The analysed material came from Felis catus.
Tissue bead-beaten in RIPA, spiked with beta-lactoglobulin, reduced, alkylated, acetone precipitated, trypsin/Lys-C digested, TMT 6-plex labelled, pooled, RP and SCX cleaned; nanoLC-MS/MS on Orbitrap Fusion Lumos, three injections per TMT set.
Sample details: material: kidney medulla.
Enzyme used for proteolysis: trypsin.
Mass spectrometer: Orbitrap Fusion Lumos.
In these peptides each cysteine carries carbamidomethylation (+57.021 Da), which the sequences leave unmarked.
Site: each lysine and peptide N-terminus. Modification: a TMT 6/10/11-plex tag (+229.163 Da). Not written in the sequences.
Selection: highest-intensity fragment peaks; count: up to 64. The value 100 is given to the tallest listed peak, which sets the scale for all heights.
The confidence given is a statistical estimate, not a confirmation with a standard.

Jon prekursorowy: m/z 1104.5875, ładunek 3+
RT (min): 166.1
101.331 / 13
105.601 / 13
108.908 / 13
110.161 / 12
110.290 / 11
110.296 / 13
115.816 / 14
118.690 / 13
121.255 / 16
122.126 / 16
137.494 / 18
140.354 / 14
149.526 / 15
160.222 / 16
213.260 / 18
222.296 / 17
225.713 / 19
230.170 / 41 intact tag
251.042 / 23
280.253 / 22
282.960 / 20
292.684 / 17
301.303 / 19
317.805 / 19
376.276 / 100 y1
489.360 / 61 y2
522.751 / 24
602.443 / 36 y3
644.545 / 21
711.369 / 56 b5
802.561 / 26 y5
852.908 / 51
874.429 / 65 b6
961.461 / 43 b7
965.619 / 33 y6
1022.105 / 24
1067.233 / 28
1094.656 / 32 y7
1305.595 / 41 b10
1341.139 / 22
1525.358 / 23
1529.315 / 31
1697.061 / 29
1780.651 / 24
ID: YGGGFYSTQDTINAIEGLTEYSLLIK (fairly confident, 90%)
Modified residues: only the fixed ones | Monoisotopic mass: 3310.7379 Da | Matched intensity: 45% | Organism: Felis catus | Stretches of unproven order: Y1-F5, T8-D10, T11-T19, S22-L23